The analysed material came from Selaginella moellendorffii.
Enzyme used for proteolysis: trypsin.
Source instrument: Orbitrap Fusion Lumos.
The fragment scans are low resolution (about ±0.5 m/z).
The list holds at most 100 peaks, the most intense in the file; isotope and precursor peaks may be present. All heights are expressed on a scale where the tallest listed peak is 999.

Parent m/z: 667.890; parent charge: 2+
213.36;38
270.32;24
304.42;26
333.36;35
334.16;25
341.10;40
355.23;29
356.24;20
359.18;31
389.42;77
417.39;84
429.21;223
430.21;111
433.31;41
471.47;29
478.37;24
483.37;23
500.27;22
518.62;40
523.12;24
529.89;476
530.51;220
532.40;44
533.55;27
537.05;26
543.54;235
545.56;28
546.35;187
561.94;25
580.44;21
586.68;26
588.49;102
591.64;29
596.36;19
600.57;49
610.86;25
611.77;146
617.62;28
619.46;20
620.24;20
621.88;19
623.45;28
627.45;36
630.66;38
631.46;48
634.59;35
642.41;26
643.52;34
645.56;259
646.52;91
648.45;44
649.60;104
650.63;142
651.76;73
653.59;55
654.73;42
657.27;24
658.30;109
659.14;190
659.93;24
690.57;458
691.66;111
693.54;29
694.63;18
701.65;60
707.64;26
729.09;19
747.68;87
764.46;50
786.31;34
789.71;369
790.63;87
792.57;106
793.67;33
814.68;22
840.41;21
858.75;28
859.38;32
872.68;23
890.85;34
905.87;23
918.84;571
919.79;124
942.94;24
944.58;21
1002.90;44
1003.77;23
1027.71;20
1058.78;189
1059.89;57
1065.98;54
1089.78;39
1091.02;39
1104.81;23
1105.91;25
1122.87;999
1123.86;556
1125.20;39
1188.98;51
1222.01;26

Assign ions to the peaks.
m/z 333.36: y3
m/z 543.54: y5
m/z 690.57: y6
m/z 789.71: y7
m/z 918.84: y8
m/z 1122.87: y10
m/z 611.77: y11^2
m/z 213.36: b2
m/z 270.32: b3
m/z 417.39: b4
m/z 546.35: b5
m/z 645.56: b6
m/z 792.57: b7
m/z 1089.78: b10
m/z 1188.98: b11
m/z 1104.81: y10-H2O
m/z 627.45: b6-H2O
m/z 389.42: a4
m/z 659.14: p-H2O^2
m/z 646.52: b6 isotope
m/z 691.66: y6 isotope
m/z 790.63: y7 isotope
m/z 793.67: b7 isotope
m/z 919.79: y8 isotope
m/z 1123.86: y10 isotope

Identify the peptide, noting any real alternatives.
IVGFEVFPLSVK
How sure: 0.99
Other contenders: nothing close

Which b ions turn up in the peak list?
b2, b3, b4, b5, b6, b7, b10 and b11.

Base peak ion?
The peak at m/z 1122.87 is assigned to y10, which represents the last 10 residues (GFEVFPLSVK), charge 1+.

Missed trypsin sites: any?
No.

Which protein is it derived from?
Transmembrane 9 superfamily member (SELMODRAFT_167843, D8R477), residues 188 to 199; it is shared, with other genes numbering 1.